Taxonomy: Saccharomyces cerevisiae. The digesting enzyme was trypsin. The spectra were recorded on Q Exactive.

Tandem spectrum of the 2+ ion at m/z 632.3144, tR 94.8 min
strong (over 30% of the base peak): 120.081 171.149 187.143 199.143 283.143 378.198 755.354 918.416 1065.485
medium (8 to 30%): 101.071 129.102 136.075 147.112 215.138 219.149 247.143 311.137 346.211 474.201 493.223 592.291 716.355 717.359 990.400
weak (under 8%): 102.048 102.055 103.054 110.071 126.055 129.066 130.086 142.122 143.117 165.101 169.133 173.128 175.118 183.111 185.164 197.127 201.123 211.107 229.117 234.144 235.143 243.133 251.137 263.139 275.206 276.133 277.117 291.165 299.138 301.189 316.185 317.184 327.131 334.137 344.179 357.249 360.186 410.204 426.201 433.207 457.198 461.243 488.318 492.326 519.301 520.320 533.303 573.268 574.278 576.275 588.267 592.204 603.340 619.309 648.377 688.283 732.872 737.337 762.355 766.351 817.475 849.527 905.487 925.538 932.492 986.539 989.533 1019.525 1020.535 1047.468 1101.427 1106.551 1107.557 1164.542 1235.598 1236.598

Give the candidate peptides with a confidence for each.
VVFYYVDSGSK, 99%

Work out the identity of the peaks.
imm(F) at 120.081, y(1)-H2O at 129.102, y(1)-NH3 at 130.086, imm(Y) at 136.075, y(1) at 147.112, a(2) at 171.149, b(2) at 199.143, int. VF-CO at 219.149, y(2) at 234.144, int. YV-CO at 235.143, int. VF at 247.143, int. YV at 263.139, int. FY-CO at 283.143, y(3) at 291.165, int. YY-CO at 299.138, int. FY at 311.137, int. YY at 327.131, b(3) at 346.211, y(4)-H2O at 360.186, y(4) at 378.198, int. VFY at 410.204, int. YYV at 426.201, int. FYY at 474.201, y(5) at 493.223, int. VFYY at 573.268, y(6)-H2O at 574.278, y(6) at 592.291, y(7)-H2O at 737.337, y(7) at 755.354, y(8) at 918.416, y(9)-H2O at 1047.468, y(9) at 1065.485, y(10) at 1164.542